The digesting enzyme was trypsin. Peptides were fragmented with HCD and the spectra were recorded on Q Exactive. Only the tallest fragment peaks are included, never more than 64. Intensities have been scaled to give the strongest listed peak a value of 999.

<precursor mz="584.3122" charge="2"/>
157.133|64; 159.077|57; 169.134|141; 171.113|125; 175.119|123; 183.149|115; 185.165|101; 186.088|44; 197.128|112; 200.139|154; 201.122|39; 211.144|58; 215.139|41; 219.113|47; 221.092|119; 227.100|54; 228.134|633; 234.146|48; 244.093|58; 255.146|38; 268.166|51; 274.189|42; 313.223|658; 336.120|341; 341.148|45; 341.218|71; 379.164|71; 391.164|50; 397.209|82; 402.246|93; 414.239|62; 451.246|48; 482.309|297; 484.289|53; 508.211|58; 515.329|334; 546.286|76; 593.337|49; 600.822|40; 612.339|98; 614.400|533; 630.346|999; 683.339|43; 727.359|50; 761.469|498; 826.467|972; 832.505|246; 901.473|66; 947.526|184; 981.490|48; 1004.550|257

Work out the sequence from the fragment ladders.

A neutral mass of 1166.610 Da follows from the precursor at m/z 584.3122 with charge 2+.

The y-ion series, read from the C-terminus, with a start of 19.018 (water plus a proton):
y1 175.119: +156.101 = R
y2 274.189: +99.070 = V
y3 402.246: +128.057 = Q
y4 515.329: +113.083 = L/I
y5 614.400: +99.071 = V
y6 761.469: +147.069 = F
y7 832.505: +71.036 = A
y8 947.526: +115.021 = D
y9 1004.550: +57.024 = G
Difference between MH+ and the last y ion: 163.07 = Y

b-ion ladder, read starting at the N-terminus, from a single proton (1.007):
b2 221.092: +220.085 = a gap consistent with G + Y
b3 336.120: +115.028 = D

Spectrum assigned to YGDAFVIQVR (calc. 1166.608 Da). The ladders do not distinguish L from I.

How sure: 0.99
Fragment assignments:
y1: 175.119
b2: 221.092
internal-GDA: 244.093
y2: 274.189
b3: 336.120
internal-GDAF: 391.164
y3: 402.246
y4: 515.329
y5: 614.400
y6: 761.469
y7: 832.505
y8: 947.526
y9: 1004.550
Probable second peptide in the scan: IGGIPVPGIESK, charge 2, m/z 583.84; its peaks: b2 171.113, b3 228.134, y2 234.146, b4 341.218, y6 630.346, y8 826.467